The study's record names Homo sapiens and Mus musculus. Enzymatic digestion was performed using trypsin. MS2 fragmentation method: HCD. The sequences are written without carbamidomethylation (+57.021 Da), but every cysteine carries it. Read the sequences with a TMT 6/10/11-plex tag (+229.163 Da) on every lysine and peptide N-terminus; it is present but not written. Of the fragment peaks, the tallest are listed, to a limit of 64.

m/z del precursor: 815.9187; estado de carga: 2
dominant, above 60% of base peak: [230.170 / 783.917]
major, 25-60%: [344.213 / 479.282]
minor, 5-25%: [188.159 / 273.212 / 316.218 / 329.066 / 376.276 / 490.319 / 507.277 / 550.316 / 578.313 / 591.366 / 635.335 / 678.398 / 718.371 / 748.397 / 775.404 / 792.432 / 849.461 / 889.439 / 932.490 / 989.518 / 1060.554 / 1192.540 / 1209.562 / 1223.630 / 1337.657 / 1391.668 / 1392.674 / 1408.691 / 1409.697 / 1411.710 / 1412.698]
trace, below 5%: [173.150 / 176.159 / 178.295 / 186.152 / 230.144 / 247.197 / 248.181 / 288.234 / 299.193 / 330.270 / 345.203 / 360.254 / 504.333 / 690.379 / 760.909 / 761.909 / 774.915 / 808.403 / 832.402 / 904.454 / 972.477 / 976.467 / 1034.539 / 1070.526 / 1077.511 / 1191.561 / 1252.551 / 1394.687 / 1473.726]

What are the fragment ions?
376.28 y1 +K
490.32 y2 +N
591.37 y3 +T
678.40 y4 +S
849.46 y6 +GN
344.21 b1 +N
507.28 b2 +Y
578.31 b3 +A
635.34 b4 +G
989.52 y8-64
1060.55 y9-64
1223.63 y10-64
718.37 b5-64
889.44 b7-64
976.47 b8-64
1077.51 b9-64
1191.56 b10-64
316.22 a1
479.28 a2
550.32 a3
783.92 parent-64^2+
230.17 cleaved tag

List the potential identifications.
NYAGM(ox)GNSTNK
How sure: 0.99

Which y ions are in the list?
y1, y2, y3, y4 and y6.

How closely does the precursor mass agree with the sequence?
By calculation the m/z is 815.9166, which means an error of +2.6 ppm.

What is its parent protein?
ATP-dependent RNA helicase A (Dhx9, O70133, Mus musculus), residues 44 to 54.

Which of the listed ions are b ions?
b1, b2, b3 and b4.